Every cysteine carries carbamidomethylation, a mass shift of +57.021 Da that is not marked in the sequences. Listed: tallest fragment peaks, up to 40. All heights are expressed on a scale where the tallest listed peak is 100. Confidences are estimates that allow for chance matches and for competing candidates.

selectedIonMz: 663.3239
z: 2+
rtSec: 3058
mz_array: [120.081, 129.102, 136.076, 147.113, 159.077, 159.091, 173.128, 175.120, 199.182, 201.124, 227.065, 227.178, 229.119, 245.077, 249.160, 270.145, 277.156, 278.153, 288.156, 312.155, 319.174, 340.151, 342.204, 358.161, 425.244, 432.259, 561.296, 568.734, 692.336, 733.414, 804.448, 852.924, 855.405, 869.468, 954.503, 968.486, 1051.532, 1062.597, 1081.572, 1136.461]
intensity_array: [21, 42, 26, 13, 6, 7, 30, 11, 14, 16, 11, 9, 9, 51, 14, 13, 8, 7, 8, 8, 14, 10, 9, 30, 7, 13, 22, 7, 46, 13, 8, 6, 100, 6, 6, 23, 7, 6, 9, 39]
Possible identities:
* EDLLYMELGSR, near certain, 99%
Share of listed intensity explained: 63%
Neutral mass: 1324.633 Da
Marked peaks: 175.12 = y1, 319.17 = y3, 432.26 = y4, 561.30 = y5, 692.34 = y6, 855.41 = y7, 968.49 = y8, 1081.57 = y9, 245.08 = b2, 358.16 = b3, 227.07 = b2-H2O, 340.15 = b3-H2O, 199.18 = internal LL-CO, 201.12 = internal DL-CO, 227.18 = internal LL, 229.12 = internal DL, 249.16 = internal LY-CO, 277.16 = internal LY, 342.20 = internal DLL, 136.08 = immonium Y

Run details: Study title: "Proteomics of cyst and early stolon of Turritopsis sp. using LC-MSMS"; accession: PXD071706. Conditions of this sample: organism: Turritopsis sp; material: cyst; treatment: mechanical injury. Digestion was done with trypsin. The instrument in this experiment was LTQ Orbitrap; ions were fragmented by HCD.